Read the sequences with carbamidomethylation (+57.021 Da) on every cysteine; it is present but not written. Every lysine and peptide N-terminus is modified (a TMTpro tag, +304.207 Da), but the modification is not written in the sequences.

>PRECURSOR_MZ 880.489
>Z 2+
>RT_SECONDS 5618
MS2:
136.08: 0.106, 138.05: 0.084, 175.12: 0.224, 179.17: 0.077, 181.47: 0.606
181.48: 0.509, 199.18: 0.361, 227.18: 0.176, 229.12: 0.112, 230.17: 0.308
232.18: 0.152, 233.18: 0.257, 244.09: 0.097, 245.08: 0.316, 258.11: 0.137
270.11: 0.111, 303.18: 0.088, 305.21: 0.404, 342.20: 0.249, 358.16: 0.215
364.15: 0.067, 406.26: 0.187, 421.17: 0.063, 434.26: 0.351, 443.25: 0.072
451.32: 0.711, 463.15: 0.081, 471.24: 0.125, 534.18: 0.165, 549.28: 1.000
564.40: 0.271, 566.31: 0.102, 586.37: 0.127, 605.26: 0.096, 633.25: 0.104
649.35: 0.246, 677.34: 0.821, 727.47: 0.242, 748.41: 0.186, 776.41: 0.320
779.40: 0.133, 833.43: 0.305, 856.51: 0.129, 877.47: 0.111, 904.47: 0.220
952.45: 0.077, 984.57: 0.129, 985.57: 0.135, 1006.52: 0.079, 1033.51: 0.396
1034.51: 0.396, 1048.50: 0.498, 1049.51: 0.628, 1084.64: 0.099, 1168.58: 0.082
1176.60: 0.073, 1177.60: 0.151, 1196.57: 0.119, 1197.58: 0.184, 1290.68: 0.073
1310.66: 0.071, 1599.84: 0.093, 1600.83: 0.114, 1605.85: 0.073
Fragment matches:
136.08: imm. Y
258.11: GAE internal
305.21: cleaved tag
364.15: AEY internal
406.26: a1
421.17: GAEY internal
434.26: b1
451.32: y1
549.28: b2
564.40: y2
649.35: a3
677.34: b3
727.47: y3
748.41: a4
776.41: b4
833.43: b5
856.51: y4
904.47: b6
984.57: y6
985.57: y6 isotope
1033.51: b7
1034.51: b7 isotope
1168.58: a8
1196.57: b8
Candidates:
1. EDQVGAEYLK: 99%
Modifications: only the fixed ones
Share of listed intensity explained: 49%
Measured neutral mass: 1758.963 Da
Residues whose order the peaks leave open: none

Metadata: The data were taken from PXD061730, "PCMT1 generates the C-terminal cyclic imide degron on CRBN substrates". The study covers Homo sapiens and Mus musculus. The sample: run type: fraction series; material: hippocampus; tmt channels: wild type and Crbn knockout mice (4 each); fraction: 14. The digest was prepared with trypsin. Spectra were acquired by HCD fragmentation; the instrument was Orbitrap Eclipse.